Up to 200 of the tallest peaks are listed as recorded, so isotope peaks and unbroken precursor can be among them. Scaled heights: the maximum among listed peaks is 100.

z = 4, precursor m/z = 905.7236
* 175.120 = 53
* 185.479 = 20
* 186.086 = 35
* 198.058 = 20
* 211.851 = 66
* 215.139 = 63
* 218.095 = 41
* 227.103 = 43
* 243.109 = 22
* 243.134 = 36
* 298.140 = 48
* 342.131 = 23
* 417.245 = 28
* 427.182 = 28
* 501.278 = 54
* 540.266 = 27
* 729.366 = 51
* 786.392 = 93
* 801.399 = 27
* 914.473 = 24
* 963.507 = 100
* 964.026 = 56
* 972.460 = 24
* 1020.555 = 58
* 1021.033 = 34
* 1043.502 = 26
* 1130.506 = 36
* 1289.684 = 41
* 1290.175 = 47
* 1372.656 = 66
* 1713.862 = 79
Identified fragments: y1 +R (175.120), y3 +IE (417.245), y11 (1372.656), y14 +LID (1713.862), y16^2 +VL (963.507), y22^2 (1289.684), b2 +EI (243.134), b7 (729.366), b9 +AN (914.473), y8-H2O (972.460), a2 (215.139), internal-AN (186.086), internal-PE (227.103), internal-NQ (243.109), internal-PEA (298.140), internal-PEAE (427.182), internal-PEAEL (540.266), y22^2+i (1290.175)
ID: EIANSITANQPEAELIVLLIDERPEEVTDIER (confidence 0.90)
Mods: none | Calculated monoisotopic mass: 3618.8629 Da | Precursor error: +0.7 ppm | Backbone bonds with an ion: 9 of 31 | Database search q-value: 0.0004 | Species: Bacillus subtilis | Observed mass: 3618.865 Da | Order not shown by the fragments: E1-I2, A3-T7, A8-N9, P11-I16, V17-L18, L19-D21, E22-D29, I30-E31

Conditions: Species of origin: Bacillus subtilis subsp. subtilis str. 168. Proteins were proteolysed with trypsin. The instrument was Q Exactive.